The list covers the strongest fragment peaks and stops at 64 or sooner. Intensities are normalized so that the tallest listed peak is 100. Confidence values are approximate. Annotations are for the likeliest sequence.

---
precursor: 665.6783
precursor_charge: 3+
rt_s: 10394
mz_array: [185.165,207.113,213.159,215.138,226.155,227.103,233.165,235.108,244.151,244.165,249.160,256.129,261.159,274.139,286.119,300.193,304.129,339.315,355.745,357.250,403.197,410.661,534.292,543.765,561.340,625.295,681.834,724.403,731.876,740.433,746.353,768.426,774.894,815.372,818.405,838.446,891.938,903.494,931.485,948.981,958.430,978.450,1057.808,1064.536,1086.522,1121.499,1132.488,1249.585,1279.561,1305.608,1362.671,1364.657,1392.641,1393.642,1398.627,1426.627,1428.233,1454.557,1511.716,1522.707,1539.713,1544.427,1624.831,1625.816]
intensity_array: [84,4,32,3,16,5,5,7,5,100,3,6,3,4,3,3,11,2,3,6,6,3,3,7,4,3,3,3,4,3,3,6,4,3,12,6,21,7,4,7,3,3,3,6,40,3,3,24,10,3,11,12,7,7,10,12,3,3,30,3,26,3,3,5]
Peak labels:
y2+ 244.165
y3+ 357.250
y5+ 561.340
y6+ 724.403
y7+ 838.446
y9+ 1086.522
y9++ 543.765
y10+ 1249.585
y10++ 625.295
y11+ 1362.671
y11++ 681.834
y13++ 774.894
y14++ 818.405
y15++ 891.938
b2+ 213.159
b5+ 534.292
y2-H2O+ 226.155
y4-NH3++ 244.151
a2+ 185.165
internal-FS-CO 207.113
internal-LF-CO 233.165
internal-FS 235.108
internal-SSV-H2O 256.129
internal-LF 261.159
internal-SSV 274.139
internal-SVL 300.193
What it could be:
1. VLFSSVLYPENYGFIPK with a sodium ion in place of a proton (+21.982 Da) (unlocalised) 90%
Protein match: inorganic diphosphatase (ppa, Q8KE67) | Protein's organism: Chlorobaculum tepidum

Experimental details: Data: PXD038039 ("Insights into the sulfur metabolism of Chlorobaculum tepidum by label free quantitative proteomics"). The sample is from Chlorobaculum tepidum TLS. Recorded for this sample: material: whole cell lysate; time: 40 hours post incubation. Proteolytic enzyme: trypsin. Fragmentation type: HCD.